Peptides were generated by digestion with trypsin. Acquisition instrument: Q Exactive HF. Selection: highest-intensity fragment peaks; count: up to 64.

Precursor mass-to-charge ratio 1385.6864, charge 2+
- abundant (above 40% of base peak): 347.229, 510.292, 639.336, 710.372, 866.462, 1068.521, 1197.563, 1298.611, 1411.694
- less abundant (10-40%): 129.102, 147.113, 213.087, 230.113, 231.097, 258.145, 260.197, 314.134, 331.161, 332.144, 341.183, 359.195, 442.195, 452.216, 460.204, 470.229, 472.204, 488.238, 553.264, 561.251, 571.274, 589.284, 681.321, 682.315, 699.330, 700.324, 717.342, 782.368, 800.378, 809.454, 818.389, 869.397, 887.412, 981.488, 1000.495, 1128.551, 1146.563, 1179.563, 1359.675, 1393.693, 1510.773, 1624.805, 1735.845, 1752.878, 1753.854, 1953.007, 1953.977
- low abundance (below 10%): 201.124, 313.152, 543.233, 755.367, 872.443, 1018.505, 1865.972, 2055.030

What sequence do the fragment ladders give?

With a charge of 2+, the precursor at m/z 1385.6864 amounts to 2769.358 Da as a neutral molecule.

y series | from C-terminus | start H2O + H+ (19.018):
y1 147.113: +128.095 = K
y2 260.197: +113.084 = L/I
y3 347.229: +87.032 = S
y4 510.292: +163.063 = Y
y5 639.336: +129.044 = E
y6 710.372: +71.036 = A
y? 866.462: +156.090 = maybe R, or G + V; order not shown
y? 981.488: +115.026 = a gap consistent with D
y? 1068.521: +87.033 = S
y? 1197.563: +129.042 = E
y? 1298.611: +101.048 = T
y? 1411.694: +113.083 = L/I
y? 1510.773: +99.079 = V
y? 1624.805: +114.032 = N
y? 1752.878: +128.073 = Q
End of the y ladder to MH+: 1017.49 = a stretch of undetermined residues

b series, read from the N-terminus, beginning at a proton (1.007):
b? 258.145: +257.138 = maybe E + K, or R + T; order not shown
b? 359.195: +101.050 = T
b? 488.238: +129.043 = E
b? 589.284: +101.046 = T
b? 717.342: +128.058 = Q
b? 818.389: +101.047 = T
b? 1018.505: +200.116 = maybe L/I + S, or T + V; order not shown
b? 1146.563: +128.058 = Q
b? 1359.675: +213.112 = maybe G + R, or N + V; order not shown

Sequence with mass gaps: [gap 257.138]TETQT[gap 200.116]QNVLTES[gap 115.026][gap 156.090]AEYSLK. L is written for L/I.

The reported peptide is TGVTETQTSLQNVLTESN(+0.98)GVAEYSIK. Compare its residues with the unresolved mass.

257.138 = TGV (calculated 257.138)
200.116 = SL (calculated 200.116)
115.026 = N(+0.98) (calculated 115.027)
156.090 = GV (calculated 156.090)
The whole peptide comes to 2769.356 Da, against 2769.358 measured.

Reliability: confident, 99%
Labelled peaks:
129.102,y(1)-H2O
147.113,y(1)
201.124,internal VT
213.087,internal TE-H2O
230.113,internal TQ
231.097,internal TE
258.145,b(3)
260.197,y(2)
313.152,internal TQT-H2O
314.134,internal TET-H2O
331.161,internal TQT
332.144,internal TET
341.183,b(4)-H2O
347.229,y(3)
359.195,b(4)
460.204,internal TETQ
470.229,b(5)-H2O
488.238,b(5)
510.292,y(4)
571.274,b(6)-H2O
589.284,b(6)
639.336,y(5)
699.330,b(7)-H2O
710.372,y(6)
717.342,b(7)
800.378,b(8)-H2O
818.389,b(8)
866.462,y(8)
887.412,b(9)-H2O
981.488,y(9)
1000.495,b(10)-H2O
1018.505,b(10)
1068.521,y(10)
1128.551,b(11)-H2O
1146.563,b(11)
1179.563,y(11)-H2O
1197.563,y(11)
1298.611,y(12)
1359.675,b(13)
1393.693,y(13)-H2O
1411.694,y(13)
1510.773,y(14)
1624.805,y(15)
1735.845,y(16)-NH3
1752.878,y(16)